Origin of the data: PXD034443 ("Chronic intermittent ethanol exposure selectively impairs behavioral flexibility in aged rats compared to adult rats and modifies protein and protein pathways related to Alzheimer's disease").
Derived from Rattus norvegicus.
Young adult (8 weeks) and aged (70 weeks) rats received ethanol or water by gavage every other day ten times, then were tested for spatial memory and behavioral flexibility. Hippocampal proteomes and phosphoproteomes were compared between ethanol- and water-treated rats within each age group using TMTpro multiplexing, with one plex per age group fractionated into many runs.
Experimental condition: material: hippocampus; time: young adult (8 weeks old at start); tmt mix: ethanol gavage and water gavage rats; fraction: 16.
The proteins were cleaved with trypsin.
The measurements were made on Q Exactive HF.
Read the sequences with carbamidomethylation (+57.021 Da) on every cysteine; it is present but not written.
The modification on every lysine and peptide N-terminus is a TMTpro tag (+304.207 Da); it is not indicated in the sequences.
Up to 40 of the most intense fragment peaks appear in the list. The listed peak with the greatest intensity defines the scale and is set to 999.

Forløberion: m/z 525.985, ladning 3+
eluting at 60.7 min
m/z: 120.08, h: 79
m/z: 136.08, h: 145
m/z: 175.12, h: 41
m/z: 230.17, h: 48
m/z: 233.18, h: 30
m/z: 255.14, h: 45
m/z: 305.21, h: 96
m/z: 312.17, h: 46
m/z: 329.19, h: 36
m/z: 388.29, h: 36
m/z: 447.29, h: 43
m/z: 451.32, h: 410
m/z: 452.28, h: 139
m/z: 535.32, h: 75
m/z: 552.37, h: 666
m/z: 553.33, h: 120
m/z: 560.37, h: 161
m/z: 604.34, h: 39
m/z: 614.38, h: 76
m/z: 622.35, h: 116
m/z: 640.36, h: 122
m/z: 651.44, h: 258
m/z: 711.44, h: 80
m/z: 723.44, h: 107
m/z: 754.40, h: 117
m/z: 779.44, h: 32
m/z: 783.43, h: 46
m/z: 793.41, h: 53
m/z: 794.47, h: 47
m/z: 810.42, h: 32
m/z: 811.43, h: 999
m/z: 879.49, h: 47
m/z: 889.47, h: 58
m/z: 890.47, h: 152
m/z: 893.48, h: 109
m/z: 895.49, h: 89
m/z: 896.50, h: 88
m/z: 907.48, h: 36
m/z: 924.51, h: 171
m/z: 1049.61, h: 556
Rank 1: AALYAAPYK
ID confidence: 99%
Modified residues: only the fixed ones; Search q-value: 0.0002; Protein: Glycolipid transfer protein (GLTP, B0BNM9); Protein's organism: Rattus norvegicus; Observed mass: 1574.933 Da; Order taken from the database: A1-A2
Assignments: 451.32 y1; 560.37 b3; 136.08 immonium Y; 723.44 b4; 305.21 intact tag; 711.44 y3; 614.38 y2; 794.47 b5; 447.29 b2